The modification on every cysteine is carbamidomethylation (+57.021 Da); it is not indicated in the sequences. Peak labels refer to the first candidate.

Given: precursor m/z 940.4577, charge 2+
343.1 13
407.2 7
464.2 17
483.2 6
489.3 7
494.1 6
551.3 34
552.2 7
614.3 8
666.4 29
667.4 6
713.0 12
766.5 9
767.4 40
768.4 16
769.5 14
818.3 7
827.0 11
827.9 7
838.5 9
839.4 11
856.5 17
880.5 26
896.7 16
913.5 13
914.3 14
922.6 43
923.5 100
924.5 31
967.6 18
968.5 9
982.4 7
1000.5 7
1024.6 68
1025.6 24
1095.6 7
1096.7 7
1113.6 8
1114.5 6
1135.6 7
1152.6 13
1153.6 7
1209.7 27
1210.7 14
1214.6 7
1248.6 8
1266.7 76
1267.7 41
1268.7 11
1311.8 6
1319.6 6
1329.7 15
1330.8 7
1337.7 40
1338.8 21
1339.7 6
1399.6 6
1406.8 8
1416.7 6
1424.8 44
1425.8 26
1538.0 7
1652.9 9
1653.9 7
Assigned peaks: 464.2 is y4; 551.3 is y5; 666.4 is y6; 767.4 is y7; 880.5 is y8; 967.6 is y9; 1024.6 is y10; 1152.6 is y11; 1209.7 is y12; 1266.7 is y13; 1337.7 is y14; 1424.8 is y15; 713.0 is y15(2+); 1538.0 is y16; 1652.9 is y17; 827.0 is y17(2+); 343.1 is b3; 614.3 is b6; 856.5 is b9; 913.5 is b10; 1000.5 is b11; 1113.6 is b12; 1214.6 is b13; 1329.7 is b14; 1416.7 is b15; 1135.6 is y11-17; 1248.6 is y13-18; 1319.6 is y14-18; 1406.8 is y15-18; 838.5 is b9-18; 839.4 is b9-17; 982.4 is b11-18; 1095.6 is b12-18; 1311.8 is b14-18; 1399.6 is b15-17; 552.2 is y5 isotope; 667.4 is y6 isotope; 768.4 is y7 isotope; 968.5 is y9 isotope; 1025.6 is y10 isotope; 1114.5 is b12 isotope; 1153.6 is y11 isotope; 1210.7 is y12 isotope; 1267.7 is y13 isotope; 1330.8 is b14 isotope; 1338.8 is y14 isotope; 1425.8 is y15 isotope; 1653.9 is y17 isotope
Proposed peptide: VQDLSAGGQGSLTDSGPER[Label:13C(6)] [near certain, 99%]
Formula: C69[13C]6H124N24O32
Monoisotopic mass: 1878.9015 Da
Error: -0.3 ppm
Matched intensity: 74%
Backbone bonds with an ion: 14 of 18
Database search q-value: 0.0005
Organism: Homo sapiens

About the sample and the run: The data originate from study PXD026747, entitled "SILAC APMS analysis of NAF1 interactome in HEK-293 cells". The biological material was derived from Homo sapiens. Experimental condition: strain: Flp-In T-REx 293; material: cells; time: 3 h induction. The protease used was trypsin. Instrument | LTQ Orbitrap Elite. Fragment m/z values are accurate only to about 0.5.